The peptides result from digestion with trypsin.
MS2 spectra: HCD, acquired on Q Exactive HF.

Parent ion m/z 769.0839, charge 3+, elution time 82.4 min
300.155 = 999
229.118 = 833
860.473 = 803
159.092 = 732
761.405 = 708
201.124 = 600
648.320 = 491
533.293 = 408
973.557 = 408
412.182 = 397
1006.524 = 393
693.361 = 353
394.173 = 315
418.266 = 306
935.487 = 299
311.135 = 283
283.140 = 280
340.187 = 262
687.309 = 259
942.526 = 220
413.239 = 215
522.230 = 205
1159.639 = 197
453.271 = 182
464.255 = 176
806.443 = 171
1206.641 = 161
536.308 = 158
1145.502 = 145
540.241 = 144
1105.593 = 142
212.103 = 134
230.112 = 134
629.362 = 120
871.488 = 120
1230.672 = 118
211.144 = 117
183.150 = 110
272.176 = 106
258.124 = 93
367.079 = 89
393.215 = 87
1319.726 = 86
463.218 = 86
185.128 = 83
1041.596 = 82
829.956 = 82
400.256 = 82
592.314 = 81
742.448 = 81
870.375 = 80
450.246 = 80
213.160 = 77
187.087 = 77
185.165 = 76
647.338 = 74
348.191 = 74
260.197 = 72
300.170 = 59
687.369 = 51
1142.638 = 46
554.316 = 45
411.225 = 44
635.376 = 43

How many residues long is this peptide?
Its length is 21 residues.

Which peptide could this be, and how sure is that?
DLALYAPLELTVAELTQAM[Oxidation]VK
Chance of being right: 99%

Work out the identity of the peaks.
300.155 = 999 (b3)
229.118 = 833 (b2)
860.473 = 803 (?)
159.092 = 732 (?)
761.405 = 708 (?)
201.124 = 600 (a2)
648.320 = 491 (?)
533.293 = 408 (?)
973.557 = 408 (?)
412.182 = 397 (?)
1006.524 = 393 (y9)
693.361 = 353 (y6)
394.173 = 315 (?)
418.266 = 306 (?)
935.487 = 299 (y8)
311.135 = 283 (?)
283.140 = 280 (?)
340.187 = 262 (int. PLE)
687.309 = 259 (?)
942.526 = 220 (y9-CH4SO)
413.239 = 215 (b4)
522.230 = 205 (?)
1159.639 = 197 (?)
453.271 = 182 (int. PLEL)
464.255 = 176 (y4)
806.443 = 171 (y7)
1206.641 = 161 (y11)
536.308 = 158 (?)
1145.502 = 145 (?)
540.241 = 144 (?)
1105.593 = 142 (y10)
212.103 = 134 (?)
230.112 = 134 (?)
629.362 = 120 (y6-CH4SO)
871.488 = 120 (y8-CH4SO)
1230.672 = 118 (?)
211.144 = 117 (?)
183.150 = 110 (?)
272.176 = 106 (?)
258.124 = 93 (?)
367.079 = 89 (?)
393.215 = 87 (y3)
1319.726 = 86 (y12)
463.218 = 86 (?)
185.128 = 83 (?)
1041.596 = 82 (y10-CH4SO)
829.956 = 82 (y15++)
400.256 = 82 (y4-CH4SO)
592.314 = 81 (y5)
742.448 = 81 (y7-CH4SO)
870.375 = 80 (?)
450.246 = 80 (?)
213.160 = 77 (?)
187.087 = 77 (?)
185.165 = 76 (?)
647.338 = 74 (b6)
348.191 = 74 (int. ALY)
260.197 = 72 (?)
300.170 = 59 (?)
687.369 = 51 (?)
1142.638 = 46 (y11-CH4SO)
554.316 = 45 (int. PLELT)
411.225 = 44 (int. APLE)
635.376 = 43 (?)

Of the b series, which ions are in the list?
b2, b3, b4 and b6.